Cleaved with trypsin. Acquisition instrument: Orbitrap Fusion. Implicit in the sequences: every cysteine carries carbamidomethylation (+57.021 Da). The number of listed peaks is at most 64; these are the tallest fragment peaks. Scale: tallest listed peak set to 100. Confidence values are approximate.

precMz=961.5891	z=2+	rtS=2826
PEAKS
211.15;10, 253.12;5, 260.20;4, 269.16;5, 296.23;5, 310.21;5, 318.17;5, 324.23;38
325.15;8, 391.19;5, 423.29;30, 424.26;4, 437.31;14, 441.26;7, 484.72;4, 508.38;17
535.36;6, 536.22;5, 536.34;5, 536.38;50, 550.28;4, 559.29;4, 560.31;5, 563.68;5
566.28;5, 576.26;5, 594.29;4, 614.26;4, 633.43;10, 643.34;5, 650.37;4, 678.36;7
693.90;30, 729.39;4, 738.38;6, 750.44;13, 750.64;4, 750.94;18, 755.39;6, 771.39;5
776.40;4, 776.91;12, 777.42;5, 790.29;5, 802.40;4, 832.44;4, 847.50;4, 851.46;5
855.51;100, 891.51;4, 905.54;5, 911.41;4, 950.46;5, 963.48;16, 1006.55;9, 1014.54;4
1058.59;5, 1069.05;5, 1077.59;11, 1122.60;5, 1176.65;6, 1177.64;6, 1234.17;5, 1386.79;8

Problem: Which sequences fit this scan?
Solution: IVPLLPIVADQINLYIK
Certainty: high

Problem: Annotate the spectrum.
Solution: 260.20 = y2 | 536.34 = y4 | 1006.55 = y8 | 1077.59 = y9 | 1176.65 = y10 | 1386.79 = y12 | 693.90 = y12²⁺ | 750.44 = y13²⁺ | 855.51 = y15²⁺ | 310.21 = b3 | 423.29 = b4 | 536.38 = b5 | 633.43 = b6 | 508.38 = a5 | 324.23 = internal PLL | 391.19 = internal NLY | 437.31 = internal LLPI | 750.94 = y13²⁺ iso1

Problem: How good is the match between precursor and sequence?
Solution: The m/z should be 961.5899 in theory, so the error is -0.8 ppm.

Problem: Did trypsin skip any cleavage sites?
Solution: No missed sites.

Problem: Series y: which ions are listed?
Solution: y2, y4, y8, y9, y10, y12, y13 and y15.

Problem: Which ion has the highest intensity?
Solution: The peak at m/z 855.51 is the ion y15²⁺, which here means the last 15 residues (PLLPIVADQINLYIK), charge 2+.